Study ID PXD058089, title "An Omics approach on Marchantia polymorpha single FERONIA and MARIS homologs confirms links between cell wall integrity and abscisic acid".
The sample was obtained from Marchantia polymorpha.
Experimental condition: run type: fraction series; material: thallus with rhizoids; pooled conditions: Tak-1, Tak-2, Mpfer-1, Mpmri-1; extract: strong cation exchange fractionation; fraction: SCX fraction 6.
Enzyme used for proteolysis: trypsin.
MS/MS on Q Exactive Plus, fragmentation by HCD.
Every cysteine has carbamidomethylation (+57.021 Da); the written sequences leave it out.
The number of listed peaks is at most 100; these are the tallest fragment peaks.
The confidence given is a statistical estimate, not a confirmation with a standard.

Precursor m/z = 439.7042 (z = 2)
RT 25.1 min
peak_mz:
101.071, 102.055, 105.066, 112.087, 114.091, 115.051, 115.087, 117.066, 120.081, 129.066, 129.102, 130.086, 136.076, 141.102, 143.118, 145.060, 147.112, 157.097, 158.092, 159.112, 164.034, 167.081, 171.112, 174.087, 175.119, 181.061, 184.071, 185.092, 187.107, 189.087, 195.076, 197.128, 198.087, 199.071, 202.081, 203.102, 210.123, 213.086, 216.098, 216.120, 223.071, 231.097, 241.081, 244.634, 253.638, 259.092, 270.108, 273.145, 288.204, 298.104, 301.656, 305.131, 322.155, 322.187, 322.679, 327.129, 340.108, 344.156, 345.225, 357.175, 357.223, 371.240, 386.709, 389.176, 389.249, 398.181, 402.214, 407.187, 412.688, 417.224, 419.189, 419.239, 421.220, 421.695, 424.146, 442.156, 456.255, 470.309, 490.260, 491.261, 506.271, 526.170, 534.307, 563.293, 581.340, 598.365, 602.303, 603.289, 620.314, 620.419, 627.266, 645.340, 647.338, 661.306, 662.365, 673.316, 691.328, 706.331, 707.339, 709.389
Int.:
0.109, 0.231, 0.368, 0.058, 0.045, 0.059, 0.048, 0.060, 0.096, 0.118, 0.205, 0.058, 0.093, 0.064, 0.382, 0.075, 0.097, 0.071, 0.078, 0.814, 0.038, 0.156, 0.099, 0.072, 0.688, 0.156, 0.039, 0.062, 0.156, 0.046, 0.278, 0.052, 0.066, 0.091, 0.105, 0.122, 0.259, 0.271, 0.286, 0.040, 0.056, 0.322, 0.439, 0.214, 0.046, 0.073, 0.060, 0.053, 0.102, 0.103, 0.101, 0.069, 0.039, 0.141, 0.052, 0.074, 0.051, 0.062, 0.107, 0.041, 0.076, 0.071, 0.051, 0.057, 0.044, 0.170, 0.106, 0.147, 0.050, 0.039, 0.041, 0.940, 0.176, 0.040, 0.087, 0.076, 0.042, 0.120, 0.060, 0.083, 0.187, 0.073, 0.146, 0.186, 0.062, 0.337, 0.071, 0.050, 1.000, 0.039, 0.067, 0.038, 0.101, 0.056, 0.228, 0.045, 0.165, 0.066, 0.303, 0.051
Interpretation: EEGGSPFR
Probability correct: 99%
Could also be: n/a
Mods: none
Molecular formula: C37H55N11O14
Theoretical neutral mass: 877.3930 Da
Precursor mass error: +1.0 ppm
Bond coverage: 6 of 7
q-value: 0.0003
Order not shown by the fragments: none
Peak annotations:
- a1, 102.055
- imm. R-NH3, 112.087
- imm. F, 120.081
- y1-NH3, 158.092
- y1, 175.119
- int(GGS-H2O), 184.071
- int(GGS), 202.081
- a2, 231.097
- b2-H2O, 241.081
- y4-H2O^2, 244.634
- y4^2, 253.638
- b2, 259.092
- y5-H2O^2, 273.145
- b3-H2O, 298.104
- y6-H2O^2, 301.656
- y2, 322.187
- y3-NH3, 402.214
- y3, 419.239
- b5-H2O, 442.156
- y4, 506.271
- y5, 563.293
- y6-H2O, 602.303
- y6-NH3, 603.289
- y6, 620.314